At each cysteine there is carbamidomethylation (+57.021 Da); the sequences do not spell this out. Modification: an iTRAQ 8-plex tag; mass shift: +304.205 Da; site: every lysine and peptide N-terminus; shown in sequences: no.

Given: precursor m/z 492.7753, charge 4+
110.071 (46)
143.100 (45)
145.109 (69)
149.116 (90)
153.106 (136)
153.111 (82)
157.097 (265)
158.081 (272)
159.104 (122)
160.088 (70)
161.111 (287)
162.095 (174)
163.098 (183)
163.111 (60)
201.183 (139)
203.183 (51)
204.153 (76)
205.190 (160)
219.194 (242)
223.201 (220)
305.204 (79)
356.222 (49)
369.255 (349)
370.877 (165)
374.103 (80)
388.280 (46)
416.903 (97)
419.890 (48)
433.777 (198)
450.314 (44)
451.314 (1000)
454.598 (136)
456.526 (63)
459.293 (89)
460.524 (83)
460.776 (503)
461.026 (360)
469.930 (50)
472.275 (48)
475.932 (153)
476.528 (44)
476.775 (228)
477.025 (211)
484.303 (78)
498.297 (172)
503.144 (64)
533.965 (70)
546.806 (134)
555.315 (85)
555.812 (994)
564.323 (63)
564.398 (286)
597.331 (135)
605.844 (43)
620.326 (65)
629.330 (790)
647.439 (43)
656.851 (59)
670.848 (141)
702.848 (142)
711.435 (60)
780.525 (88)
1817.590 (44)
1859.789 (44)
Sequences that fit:
#1 KEEDM(ox)M(ox)LK (0.99)
Modified residues: oxidation on M5 and oxidation on M6
Molecular formula: C63[13C]21H146N19[15N]3O26S2
Precursor error: -5.8 ppm
Bond coverage: 7 of 7
Stretches of unproven order: none
What each peak is: y1 (451.314), y2 (564.398), y3 (711.435), y3++ (356.222), b1++ (369.255), b2++ (433.777), b3++ (498.297), b4++ (555.812), b5++ (629.330), b6++ (702.848), y3-CH4SO (647.439), b4-H2O++ (546.806), b5-H2O++ (620.326), precursor-CH4SO++++ (476.775), precursor-CH4SO++++ 13C (477.025)

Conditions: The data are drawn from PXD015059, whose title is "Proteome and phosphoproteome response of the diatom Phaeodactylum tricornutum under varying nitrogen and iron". Taxon: Phaeodactylum tricornutum. Sample conditions: material: cells; fraction: fraction 2. The data come from LTQ Orbitrap Velos.